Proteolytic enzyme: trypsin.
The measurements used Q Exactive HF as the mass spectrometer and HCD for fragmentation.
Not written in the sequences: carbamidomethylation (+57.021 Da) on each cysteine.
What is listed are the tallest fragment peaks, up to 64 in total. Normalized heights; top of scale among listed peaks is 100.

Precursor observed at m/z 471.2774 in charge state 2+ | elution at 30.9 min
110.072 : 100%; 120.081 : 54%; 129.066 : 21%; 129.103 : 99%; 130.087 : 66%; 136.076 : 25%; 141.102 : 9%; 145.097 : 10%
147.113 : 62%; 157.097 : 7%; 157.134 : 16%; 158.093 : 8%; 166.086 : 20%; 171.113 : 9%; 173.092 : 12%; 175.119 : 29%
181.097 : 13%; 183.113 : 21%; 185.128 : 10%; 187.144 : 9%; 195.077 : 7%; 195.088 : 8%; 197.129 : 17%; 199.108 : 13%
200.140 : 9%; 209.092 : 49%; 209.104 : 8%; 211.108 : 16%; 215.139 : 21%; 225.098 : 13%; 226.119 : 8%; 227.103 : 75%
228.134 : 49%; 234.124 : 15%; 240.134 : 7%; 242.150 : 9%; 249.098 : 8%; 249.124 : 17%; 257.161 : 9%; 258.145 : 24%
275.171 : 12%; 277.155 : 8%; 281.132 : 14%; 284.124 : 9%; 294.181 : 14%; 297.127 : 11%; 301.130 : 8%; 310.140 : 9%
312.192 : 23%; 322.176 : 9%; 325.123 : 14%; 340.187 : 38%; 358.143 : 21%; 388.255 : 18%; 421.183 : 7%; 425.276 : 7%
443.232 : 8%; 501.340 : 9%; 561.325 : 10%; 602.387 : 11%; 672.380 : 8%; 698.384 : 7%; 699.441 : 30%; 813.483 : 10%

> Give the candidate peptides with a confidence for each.
GANPTLLQK (prob. 99%)

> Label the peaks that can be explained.
129.07,b2
129.10,y1-H2O
130.09,y1-NH3
147.11,y1
225.10,b3-H2O
257.16,y2-H2O
258.15,y2-NH3
275.17,y2
294.18,PTL-H2O internal
312.19,PTL internal
388.26,y3
425.28,PTLL internal
501.34,y4
602.39,y5
699.44,y6
813.48,y7

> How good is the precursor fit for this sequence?
m/z calculated: 471.2744. Resulting error: +6.4 ppm.